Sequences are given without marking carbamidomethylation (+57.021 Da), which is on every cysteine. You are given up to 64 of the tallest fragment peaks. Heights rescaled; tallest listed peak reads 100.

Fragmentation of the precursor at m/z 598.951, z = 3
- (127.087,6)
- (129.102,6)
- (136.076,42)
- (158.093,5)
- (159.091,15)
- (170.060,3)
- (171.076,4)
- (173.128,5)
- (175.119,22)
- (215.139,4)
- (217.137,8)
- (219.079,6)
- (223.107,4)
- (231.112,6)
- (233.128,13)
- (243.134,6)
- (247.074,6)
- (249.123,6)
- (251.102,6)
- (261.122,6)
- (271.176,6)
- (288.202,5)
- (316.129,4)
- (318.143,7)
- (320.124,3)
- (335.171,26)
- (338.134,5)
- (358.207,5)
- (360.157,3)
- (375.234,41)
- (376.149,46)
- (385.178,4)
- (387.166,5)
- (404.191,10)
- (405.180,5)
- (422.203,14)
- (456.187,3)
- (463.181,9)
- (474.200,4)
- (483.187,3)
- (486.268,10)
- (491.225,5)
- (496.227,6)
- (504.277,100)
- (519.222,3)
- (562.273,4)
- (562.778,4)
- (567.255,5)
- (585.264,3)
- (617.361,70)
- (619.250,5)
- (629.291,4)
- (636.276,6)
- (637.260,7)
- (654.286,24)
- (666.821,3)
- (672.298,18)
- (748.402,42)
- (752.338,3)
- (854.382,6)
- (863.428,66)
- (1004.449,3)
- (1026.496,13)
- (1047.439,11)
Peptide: (+43.01)-YKSYSPYDMLESIR (very high)
Modified residues: carbamylation on the N-terminus
Chemical formula: C80H119N19O26S
Fragment matches:
175.12	y1
288.20	y2
375.23	y3
504.28	y4
617.36	y5
748.40	y6
863.43	y7
1026.50	y8
562.27	y9²⁺
335.17	b2
422.20	b3
585.26	b4
672.30	b5
385.18	b6²⁺
1047.44	b8
158.09	y1-NH3
271.18	y2-NH3
358.21	y3-NH3
486.27	y4-H2O
318.14	b2-NH3
404.19	b3-H2O
405.18	b3-NH3
567.26	b4-H2O
654.29	b5-H2O
215.14	int LE-CO
219.08	int DM-CO
223.11	int SY-CO
233.13	int PY-CO
243.13	int LE
247.07	int DM
251.10	int SY
261.12	int PY
320.12	int SYS-H2O
338.13	int SYS
360.16	int DML
376.15	int PYD
463.18	int SPYD
136.08	Imm-Y
562.78	y9²⁺ M+1

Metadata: This sample is of Homo sapiens origin. Enzymatic digestion was performed using trypsin. Fragmentation was done with HCD.